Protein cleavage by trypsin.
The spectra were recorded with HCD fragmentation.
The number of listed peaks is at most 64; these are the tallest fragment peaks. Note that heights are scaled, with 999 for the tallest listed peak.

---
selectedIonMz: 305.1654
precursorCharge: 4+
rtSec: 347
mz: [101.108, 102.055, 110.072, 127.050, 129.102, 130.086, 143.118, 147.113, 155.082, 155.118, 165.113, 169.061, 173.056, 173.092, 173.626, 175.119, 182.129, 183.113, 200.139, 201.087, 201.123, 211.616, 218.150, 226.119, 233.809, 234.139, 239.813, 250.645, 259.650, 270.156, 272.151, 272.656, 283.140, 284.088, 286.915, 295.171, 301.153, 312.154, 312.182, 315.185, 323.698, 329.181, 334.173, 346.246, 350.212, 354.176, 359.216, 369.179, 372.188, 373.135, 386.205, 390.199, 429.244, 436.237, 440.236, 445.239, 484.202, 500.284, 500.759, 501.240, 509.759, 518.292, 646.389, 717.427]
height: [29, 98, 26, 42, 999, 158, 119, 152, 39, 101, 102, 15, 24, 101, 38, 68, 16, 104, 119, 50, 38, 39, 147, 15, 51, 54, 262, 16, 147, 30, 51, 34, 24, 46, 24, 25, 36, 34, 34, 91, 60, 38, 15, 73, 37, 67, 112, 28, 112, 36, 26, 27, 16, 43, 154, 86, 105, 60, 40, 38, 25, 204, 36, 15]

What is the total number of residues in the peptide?
The peptide is 12 residues long.

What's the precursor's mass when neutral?
1216.632 Da, calculated as (m/z − 1.00728) × 4.

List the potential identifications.
KAEGDAKGDKAK 99%

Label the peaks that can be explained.
ion	m/z
y1 +K	147.113
y2 +A	218.150
y3 +K	346.246
y3²⁺	173.626
y5 +GD	518.292
y5²⁺	259.650
y6 +K	646.389
y6²⁺	323.698
y7 +A	717.427
y7²⁺	359.216
y7³⁺	239.813
y9²⁺ +GD	445.239
y10²⁺ +E	509.759
b2 +KA	200.139
b3 +E	329.181
b4 +G	386.205
b10²⁺	500.759
b10³⁺	334.173
y1-H2O	129.102
y1-NH3	130.086
y2-NH3	201.123
y3-NH3²⁺	165.113
y5-H2O	500.284
y5-H2O²⁺	250.645
y6-NH3²⁺	315.185
y7-H2O²⁺	350.212
y9-H2O²⁺	436.237
b2-H2O	182.129
b2-NH3	183.113
b3-NH3	312.154
b4-NH3	369.179
b5-NH3	484.202
a1	101.108
internal GD	173.056
internal AE-CO	173.092
internal AE	201.087
internal KGD	301.153
internal GDAK	372.188
internal AEGD	373.135
internal KGDK	429.244
imm E	102.055

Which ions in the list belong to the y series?
y1, y2, y3, y5, y6, y7, y9 and y10.

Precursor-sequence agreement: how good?
We calculate m/z 305.1676, so the error is -7.1 ppm.

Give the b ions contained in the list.
b2, b3, b4 and b10.

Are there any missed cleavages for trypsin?
3 missed: after K1, K7 and K10.